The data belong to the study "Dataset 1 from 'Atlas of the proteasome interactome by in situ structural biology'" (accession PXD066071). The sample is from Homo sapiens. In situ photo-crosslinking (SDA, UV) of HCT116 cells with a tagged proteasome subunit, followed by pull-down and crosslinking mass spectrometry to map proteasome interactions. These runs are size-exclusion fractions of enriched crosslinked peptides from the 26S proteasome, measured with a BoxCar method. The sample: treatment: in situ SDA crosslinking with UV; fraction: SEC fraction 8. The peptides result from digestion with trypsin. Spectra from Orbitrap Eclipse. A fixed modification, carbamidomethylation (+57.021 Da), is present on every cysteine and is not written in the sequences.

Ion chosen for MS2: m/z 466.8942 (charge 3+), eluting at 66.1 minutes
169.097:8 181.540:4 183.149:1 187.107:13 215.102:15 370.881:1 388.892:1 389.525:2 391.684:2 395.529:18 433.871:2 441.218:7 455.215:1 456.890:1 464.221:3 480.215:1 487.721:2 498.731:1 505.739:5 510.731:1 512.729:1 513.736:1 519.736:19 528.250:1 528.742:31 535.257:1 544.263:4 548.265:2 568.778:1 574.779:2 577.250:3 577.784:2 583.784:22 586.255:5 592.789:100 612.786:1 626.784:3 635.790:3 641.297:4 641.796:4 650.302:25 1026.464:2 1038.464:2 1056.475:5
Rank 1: VDPLVSLMMVEK with a calcium ion in place of two protons (+37.947 Da) (unlocalised)
Confidence in the match: very weak
Peak assignments: a2 (187.107), b2 (215.102), y10(3+) (395.529), y11(3+) (433.871), y8(2+) (487.721), y9-H2O(2+) (535.257), y9(2+) (544.263), y10-H2O(2+) (583.784), y10(2+) (592.789), y11-H2O(2+) (641.297), y11-H2O(2+) 13C (641.796), y11(2+) (650.302)